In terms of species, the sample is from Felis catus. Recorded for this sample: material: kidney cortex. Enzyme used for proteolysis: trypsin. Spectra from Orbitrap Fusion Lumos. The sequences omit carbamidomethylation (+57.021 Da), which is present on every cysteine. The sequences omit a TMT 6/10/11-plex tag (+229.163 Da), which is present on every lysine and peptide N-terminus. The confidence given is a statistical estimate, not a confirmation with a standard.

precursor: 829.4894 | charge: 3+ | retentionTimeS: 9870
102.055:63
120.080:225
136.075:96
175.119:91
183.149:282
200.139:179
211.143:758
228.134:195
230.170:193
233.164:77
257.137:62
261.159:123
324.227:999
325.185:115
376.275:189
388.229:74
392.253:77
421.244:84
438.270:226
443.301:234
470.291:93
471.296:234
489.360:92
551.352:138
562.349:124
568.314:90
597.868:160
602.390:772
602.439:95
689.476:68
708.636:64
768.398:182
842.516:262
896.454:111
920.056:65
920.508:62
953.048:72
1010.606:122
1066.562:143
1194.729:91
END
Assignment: LVALSEPALALLGLGAPPADAAAR
Probability correct: 0.90
Modified residues: only the fixed ones
Chemical formula: C110[13C]4H193N28[15N]O32
Calculated monoisotopic mass: 2485.4471 Da
Precursor mass error: -0.3 ppm
Backbone bonds with an ion: 8 of 23
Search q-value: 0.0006
Observed mass: 2485.446 Da
Order not shown by the fragments: L1-E6, P7-A8, L9-A10, G13-L14, G15-A16, P17-D20
Ion assignments: 102.055 imm E, 175.119 y1, 230.170 tag ion, 388.229 y4, 768.398 y8, 842.516 b6, 896.454 y10, 1010.606 b8, 1066.562 y12, 1194.729 b10